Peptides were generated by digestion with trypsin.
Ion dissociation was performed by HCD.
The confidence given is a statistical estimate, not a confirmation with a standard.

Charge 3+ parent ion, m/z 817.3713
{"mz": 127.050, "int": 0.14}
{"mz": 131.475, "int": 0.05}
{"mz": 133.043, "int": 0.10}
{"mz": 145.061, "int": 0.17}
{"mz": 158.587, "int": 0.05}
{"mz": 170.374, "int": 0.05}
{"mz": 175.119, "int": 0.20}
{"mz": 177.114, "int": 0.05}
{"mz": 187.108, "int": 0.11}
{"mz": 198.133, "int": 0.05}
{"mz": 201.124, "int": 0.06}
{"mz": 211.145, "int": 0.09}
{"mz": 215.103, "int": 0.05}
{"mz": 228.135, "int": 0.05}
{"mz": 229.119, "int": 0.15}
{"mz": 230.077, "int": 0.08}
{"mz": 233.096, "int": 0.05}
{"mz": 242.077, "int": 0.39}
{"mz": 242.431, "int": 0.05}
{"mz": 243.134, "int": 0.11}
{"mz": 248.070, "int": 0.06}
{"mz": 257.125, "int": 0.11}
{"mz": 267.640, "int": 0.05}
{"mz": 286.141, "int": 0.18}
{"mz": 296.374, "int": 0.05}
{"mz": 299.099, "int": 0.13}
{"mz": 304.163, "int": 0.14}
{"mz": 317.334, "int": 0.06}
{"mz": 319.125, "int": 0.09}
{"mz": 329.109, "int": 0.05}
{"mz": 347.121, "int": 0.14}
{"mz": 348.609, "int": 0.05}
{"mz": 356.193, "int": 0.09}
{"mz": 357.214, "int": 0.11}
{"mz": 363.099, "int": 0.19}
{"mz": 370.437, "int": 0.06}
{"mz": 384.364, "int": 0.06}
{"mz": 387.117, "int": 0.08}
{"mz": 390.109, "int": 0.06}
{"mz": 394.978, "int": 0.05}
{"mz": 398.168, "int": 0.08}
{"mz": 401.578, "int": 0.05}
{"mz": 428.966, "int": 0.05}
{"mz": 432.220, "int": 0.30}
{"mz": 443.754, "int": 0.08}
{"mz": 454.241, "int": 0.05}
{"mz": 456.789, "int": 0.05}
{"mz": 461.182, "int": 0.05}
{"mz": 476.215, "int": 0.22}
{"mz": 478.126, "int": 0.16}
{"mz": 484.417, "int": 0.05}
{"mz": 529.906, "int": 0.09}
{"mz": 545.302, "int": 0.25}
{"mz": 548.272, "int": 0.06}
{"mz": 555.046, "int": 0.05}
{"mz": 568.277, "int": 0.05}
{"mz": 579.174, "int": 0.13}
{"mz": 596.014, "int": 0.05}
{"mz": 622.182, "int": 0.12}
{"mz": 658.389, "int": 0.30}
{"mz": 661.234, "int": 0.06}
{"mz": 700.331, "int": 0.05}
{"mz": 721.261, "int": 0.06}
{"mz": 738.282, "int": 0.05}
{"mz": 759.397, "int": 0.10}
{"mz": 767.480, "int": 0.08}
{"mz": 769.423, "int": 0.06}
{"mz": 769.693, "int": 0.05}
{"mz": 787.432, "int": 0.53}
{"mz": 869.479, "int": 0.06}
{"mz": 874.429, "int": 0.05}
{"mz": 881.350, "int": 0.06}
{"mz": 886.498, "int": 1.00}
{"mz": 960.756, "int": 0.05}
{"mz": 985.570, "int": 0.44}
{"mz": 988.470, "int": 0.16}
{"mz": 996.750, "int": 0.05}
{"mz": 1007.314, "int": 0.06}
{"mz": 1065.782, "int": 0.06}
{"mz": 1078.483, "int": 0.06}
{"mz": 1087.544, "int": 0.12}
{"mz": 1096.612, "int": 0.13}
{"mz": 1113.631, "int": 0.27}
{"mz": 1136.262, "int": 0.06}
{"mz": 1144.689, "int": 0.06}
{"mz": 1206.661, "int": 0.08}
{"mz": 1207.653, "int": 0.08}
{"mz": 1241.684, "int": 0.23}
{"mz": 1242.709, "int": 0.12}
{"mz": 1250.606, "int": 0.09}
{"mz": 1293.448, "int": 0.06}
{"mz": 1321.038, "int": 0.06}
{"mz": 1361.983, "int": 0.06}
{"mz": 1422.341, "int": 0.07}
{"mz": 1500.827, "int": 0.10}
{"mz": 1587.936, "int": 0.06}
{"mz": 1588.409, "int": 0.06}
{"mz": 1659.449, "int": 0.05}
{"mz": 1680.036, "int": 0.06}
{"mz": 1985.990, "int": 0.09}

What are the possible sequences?
(+43.01)-TDSC(+57.02)DVNDC(+57.02)VQQVVELLQER [secure, 99%]

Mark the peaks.
133.043 (immonium C(cam)), 145.061 (b1), 175.119 (y1), 187.108 (int. DV-CO), 201.124 (int. VE-CO), 215.103 (int. DV), 228.135 (int. VQ), 229.119 (int. VE), 230.077 (int. ND), 242.077 (b2-H2O), 243.134 (int. EL), 248.070 (int. SC(+57.02)), 257.125 (int. QQ), 304.163 (y2), 319.125 (a3), 329.109 (b3-H2O), 347.121 (b3), 356.193 (int. VQQ), 363.099 (int. DSC(+57.02)), 390.109 (int. NDC(+57.02)), 432.220 (y3), 443.754 (y7++), 478.126 (int. DSC(+57.02)D), 545.302 (y4), 622.182 (b5), 658.389 (y5), 769.423 (y6-H2O), 787.432 (y6), 869.479 (y7-NH3), 886.498 (y7), 985.570 (y8), 1096.612 (y9-NH3), 1113.631 (y9), 1241.684 (y10)